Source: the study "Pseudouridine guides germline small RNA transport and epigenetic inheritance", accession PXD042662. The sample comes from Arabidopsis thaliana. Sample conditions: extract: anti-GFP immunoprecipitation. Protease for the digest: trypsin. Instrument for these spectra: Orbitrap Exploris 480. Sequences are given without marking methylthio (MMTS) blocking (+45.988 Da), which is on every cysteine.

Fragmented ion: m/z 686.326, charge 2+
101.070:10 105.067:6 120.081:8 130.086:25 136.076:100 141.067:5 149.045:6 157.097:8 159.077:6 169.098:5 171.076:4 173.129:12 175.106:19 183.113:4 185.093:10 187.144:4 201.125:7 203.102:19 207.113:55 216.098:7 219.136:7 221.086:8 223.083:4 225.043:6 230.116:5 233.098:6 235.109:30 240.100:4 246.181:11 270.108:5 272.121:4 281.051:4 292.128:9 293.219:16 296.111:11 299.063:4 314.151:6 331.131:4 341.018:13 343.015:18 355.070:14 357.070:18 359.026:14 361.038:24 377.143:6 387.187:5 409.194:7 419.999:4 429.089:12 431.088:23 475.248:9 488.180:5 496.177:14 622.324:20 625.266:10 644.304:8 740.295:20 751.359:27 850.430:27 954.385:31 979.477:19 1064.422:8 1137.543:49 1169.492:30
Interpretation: YAGTEVEFNDVK
Reliability: almost certain, 99%
Modifications: none
Formula: C61H90N14O22
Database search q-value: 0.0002
Protein: 20 kDa chaperonin, chloroplastic (CPN20, O65282)
Location: 128-139
Organism: Arabidopsis thaliana
Order taken from the database: Y1-A2, N9-D10, V11-K12
Peak labels: 246.18 = y2 +VK, 475.25 = y4 +ND, 622.32 = y5 +F, 751.36 = y6 +E, 850.43 = y7 +V, 979.48 = y8 +E, 1137.54 = y10 +GT, 235.11 = b2 +YA, 292.13 = b3 +G, 130.09 = y1-NH3, 207.11 = a2, 141.07 = internal GT-H2O, 159.08 = internal GT, 230.12 = internal AGT, 377.14 = internal FND, 387.19 = internal GTEV, 120.08 = imm F, 136.08 = imm Y